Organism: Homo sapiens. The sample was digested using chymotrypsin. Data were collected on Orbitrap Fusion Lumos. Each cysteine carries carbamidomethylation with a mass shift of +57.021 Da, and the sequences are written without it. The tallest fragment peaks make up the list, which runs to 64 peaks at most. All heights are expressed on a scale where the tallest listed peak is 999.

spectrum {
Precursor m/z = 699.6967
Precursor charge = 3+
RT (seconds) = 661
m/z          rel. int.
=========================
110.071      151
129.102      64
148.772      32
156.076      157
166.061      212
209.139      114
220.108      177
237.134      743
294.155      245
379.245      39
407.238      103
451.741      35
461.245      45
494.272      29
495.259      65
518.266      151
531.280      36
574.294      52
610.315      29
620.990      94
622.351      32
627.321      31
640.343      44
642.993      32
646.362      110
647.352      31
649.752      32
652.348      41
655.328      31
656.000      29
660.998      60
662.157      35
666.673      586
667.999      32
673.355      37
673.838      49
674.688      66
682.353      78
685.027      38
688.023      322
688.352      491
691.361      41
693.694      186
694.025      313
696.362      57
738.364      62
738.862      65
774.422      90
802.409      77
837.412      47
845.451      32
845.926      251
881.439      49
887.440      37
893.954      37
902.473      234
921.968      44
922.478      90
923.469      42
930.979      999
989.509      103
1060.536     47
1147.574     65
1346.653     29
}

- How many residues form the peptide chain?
  The peptide has 21 residues.

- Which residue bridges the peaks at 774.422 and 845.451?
  Gap: 71.029 | Match: alanine (A) | Residue mass: 71.037

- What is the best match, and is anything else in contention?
  VHGLSKEQASASGAQKGRTQG, high, 99%

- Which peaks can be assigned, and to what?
  930.979: y19(2+) | 237.134: b2 | 666.673: y20(3+) | 694.025: precursor-NH3(3+) | 845.926: y17(2+) | 294.155: b3 | 902.473: y9 | 693.694: precursor-H2O(3+) | 110.071: imm(H) | 518.266: y5 | 209.139: a2 | 646.362: y6 | 407.238: b4 | 989.509: y10 | 620.990: y19(3+) | 774.422: y7 | 922.478: y19-H2O(2+) 13C | 802.409: y16(2+) | 495.259: y10(2+) | 738.862: y15(2+) 13C | 1147.574: y12 | 738.364: y15(2+) | 574.294: y12(2+) | 673.838: y14(2+) | 837.412: y17-NH3(2+) | 1060.536: y11 | 461.245: y4 | 921.968: y19-H2O(2+) | 379.245: a4 | 893.954: y18-NH3(2+) | 451.741: y9(2+) | 845.451: y8 | 494.272: b5